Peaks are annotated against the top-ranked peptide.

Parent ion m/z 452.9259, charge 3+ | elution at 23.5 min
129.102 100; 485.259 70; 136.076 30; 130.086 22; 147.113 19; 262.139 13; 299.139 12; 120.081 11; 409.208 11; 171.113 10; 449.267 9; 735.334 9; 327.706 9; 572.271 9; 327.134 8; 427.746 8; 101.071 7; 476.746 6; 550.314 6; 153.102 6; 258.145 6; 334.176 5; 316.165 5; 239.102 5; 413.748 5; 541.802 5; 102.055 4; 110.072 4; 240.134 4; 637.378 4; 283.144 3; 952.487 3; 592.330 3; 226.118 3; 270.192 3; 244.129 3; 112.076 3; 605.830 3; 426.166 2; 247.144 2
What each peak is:
y1	147.113
b2	270.192
b5(2+)	327.706
b7(2+)	427.746
b8(2+)	485.259
b9(2+)	541.802
b10(2+)	605.830
y1-H2O	129.102
y1-NH3	130.086
y2-NH3	258.145
b5-NH3	637.378
b8-NH3	952.487
b8-NH3(2+)	476.746
immonium Q	101.071
immonium E	102.055
Leading candidate: RLLRDAEDLQK, probability 0.99
Modifications: none
Calculated monoisotopic mass: 1355.7521 Da
Share of listed intensity explained: 60%
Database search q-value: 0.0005
Taxon: Equus caballus
Order not fixed by the main ion series: R1-L2, L3-D5, A6-E7

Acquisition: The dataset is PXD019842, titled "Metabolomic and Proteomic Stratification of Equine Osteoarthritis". In terms of species, the sample is from Equus caballus. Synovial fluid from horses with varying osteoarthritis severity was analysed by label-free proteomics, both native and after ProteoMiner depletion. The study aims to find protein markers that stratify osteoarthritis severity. Sample conditions: material: synovial fluid; extract: ProteoMiner depleted. Enzymatic digestion was performed using trypsin. MS/MS acquired on Q Exactive.